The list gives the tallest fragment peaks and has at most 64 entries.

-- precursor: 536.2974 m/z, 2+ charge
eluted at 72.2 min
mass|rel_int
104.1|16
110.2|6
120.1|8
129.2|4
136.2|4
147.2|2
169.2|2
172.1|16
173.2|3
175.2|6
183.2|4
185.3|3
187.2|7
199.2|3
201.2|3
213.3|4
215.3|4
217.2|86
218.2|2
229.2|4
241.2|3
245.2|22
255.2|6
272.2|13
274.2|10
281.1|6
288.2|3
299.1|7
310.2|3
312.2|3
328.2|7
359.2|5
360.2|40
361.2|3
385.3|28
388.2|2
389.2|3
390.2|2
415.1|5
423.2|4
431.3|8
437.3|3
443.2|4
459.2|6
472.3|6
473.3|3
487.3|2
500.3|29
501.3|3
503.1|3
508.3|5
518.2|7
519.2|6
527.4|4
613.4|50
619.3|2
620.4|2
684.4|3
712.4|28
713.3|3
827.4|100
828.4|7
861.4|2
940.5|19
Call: MLDVLDIPR, 99%
Modifications: none
Formula: C47H82N12O14S
Precursor mass error: +0.8 ppm
Intensity explained: 68%
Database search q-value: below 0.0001
Neutral mass: 1070.580 Da
Stretches of unproven order: none
Ions assigned:
ion	m/z
y1	175.2
a2	217.2
b2	245.2
y2-NH3	255.2
y2	272.2
b3	360.2
b3 isotope	361.2
y3	385.3
a4	431.3
b4	459.2
y4	500.3
y4 isotope	501.3
y5	613.4
y6	712.4
y6 isotope	713.3
y7	827.4
y7 isotope	828.4
y8	940.5

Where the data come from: Organism of origin: Salmonella phage SPN3US. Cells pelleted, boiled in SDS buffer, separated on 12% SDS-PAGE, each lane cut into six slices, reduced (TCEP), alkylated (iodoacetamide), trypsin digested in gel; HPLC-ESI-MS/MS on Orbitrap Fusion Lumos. Experimental condition: material: cells; medium: M9CA medium with glucose. Digestion: trypsin. Data were collected on Orbitrap Fusion Lumos. Expect fragment mass errors of up to 0.5 m/z.